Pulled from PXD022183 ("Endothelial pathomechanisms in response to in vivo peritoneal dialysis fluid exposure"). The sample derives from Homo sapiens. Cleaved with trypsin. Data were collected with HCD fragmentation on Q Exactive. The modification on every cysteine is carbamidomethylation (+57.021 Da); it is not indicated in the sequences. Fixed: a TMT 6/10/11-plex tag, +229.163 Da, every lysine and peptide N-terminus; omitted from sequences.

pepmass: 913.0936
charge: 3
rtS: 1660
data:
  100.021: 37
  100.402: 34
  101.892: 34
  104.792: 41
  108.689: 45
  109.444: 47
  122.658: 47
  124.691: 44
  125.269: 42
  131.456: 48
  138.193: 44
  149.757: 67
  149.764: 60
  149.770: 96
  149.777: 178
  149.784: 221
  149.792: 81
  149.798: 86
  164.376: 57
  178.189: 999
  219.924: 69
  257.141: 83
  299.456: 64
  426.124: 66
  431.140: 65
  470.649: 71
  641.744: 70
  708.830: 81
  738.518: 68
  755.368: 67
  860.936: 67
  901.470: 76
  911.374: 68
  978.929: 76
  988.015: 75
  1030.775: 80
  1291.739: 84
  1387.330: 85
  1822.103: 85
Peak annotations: none made
Proposed peptides: unidentified
Neutral mass: 2736.259 Da